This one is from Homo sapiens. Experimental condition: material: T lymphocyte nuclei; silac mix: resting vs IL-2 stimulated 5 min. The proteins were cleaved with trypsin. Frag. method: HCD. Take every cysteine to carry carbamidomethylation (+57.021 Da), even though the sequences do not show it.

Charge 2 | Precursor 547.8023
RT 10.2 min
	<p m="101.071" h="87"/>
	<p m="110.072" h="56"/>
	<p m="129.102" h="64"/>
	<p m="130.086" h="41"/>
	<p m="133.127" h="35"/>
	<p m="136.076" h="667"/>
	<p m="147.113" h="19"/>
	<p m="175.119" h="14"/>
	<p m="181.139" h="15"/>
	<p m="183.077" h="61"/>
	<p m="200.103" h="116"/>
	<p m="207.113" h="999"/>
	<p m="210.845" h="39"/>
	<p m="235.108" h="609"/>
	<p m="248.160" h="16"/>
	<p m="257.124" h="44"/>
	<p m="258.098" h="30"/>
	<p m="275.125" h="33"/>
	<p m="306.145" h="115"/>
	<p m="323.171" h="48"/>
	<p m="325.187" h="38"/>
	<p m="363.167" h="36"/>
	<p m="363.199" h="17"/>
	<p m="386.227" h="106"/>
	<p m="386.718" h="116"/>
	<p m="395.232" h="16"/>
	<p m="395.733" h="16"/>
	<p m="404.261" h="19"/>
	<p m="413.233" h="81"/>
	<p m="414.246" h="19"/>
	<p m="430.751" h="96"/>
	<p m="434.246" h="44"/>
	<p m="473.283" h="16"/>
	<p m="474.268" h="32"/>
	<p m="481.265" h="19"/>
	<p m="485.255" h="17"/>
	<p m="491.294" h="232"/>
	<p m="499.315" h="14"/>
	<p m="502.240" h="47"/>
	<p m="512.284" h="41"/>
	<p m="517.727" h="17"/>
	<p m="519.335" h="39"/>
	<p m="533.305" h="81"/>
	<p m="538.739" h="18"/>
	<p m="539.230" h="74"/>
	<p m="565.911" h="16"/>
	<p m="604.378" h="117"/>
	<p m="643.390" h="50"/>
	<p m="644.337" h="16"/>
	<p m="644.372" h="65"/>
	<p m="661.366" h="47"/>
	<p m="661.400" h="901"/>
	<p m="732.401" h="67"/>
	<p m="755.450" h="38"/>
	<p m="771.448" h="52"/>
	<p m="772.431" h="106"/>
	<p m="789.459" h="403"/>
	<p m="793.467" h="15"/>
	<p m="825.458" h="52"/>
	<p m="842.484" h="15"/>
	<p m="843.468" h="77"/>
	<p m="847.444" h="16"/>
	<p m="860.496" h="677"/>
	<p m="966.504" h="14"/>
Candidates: {"AYAQGISRTK": 0.99}
PTMs: none | Monoisotopic mass: 1093.5880 Da | Error: +1.9 ppm | Intensity explained: 84% | Protein: Citrate synthase, mitochondrial (CS, O75390) | Location: 184-193 | Protein's organism: Homo sapiens | Measured neutral mass: 1093.590 Da | Residues whose order the peaks leave open: none
Peak labels:
mz,ion
147.113,y1
248.160,y2
404.261,y3
491.294,y4
604.378,y5
661.400,y6
789.459,y7
395.232,y7++
860.496,y8
430.751,y8++
512.284,y9++
235.108,b2
306.145,b3
847.444,b8
129.102,y1-H2O
130.086,y1-NH3
473.283,y4-H2O
474.268,y4-NH3
643.390,y6-H2O
644.372,y6-NH3
771.448,y7-H2O
772.431,y7-NH3
386.227,y7-H2O++
386.718,y7-NH3++
842.484,y8-H2O
843.468,y8-NH3
207.113,a2
200.103,AQ internal
257.124,AQG internal
363.167,YAQ internal
414.246,GISR internal
101.071,Q immonium
136.076,Y immonium